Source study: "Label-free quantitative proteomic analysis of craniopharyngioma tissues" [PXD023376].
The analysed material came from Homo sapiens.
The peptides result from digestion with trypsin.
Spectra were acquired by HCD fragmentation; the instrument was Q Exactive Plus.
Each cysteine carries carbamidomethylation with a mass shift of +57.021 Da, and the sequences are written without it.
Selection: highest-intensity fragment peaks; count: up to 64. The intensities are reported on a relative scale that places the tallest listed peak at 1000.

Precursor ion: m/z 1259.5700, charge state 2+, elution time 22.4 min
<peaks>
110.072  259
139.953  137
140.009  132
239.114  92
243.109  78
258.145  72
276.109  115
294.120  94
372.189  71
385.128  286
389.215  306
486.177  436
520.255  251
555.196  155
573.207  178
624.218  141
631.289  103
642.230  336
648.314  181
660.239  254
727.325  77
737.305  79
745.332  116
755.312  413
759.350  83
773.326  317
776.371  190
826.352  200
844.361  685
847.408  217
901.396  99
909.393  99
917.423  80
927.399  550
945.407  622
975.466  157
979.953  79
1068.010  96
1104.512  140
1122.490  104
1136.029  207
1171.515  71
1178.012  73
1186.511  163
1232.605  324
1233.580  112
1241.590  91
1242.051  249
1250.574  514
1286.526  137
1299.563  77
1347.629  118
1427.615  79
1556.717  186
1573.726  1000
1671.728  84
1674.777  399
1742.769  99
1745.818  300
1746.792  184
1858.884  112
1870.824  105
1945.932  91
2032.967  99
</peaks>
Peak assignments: y3 389.215, y4 520.255, y5 648.314, y6 776.371, y7 847.408, y8 975.466, y9 1104.512, y10 1232.605, y11 1347.629, y13 1573.726, y14 1674.777, y15 1745.818, y16 1858.884, y17 1945.932, y18 2032.967, y20 2+ 1136.029, b3 385.128, b4 486.177, b5 573.207, b6 660.239, b7 773.326, b8 844.361, b9 945.407, b11 1171.515, b12 1286.526, b15 1671.728, b16 1742.769, b17 1870.824, b20 2+ 1122.490, b21 2+ 1186.511, y2-NH3 258.145, y3-NH3 372.189, y5-NH3 631.289, y6-NH3 759.350, y13-NH3 1556.717, b5-H2O 555.196, b6-H2O 642.230, b7-H2O 755.312, b8-H2O 826.352, b9-H2O 927.399, b21-NH3 2+ 1178.012, a7 745.332, prec-H2O 2+ 1250.574, internal HT 239.114, internal NQ 243.109, internal PEDKEQ 727.325, Imm-H 110.072
Candidates, best first:
- SCHTSSLATPEDKEQAQQMNQK (confidence 99%)
Molecular formula: C100H164N32O40S2; Share of listed intensity explained: 85%; Bond coverage: 19 of 21; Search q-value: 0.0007; Protein match: Prolactin (PRL, P01236); Organism: Homo sapiens; Observed mass: 2517.125 Da; Peptide ends: one end was not made by the enzyme; Order taken from the database: S1-C2, P10-E11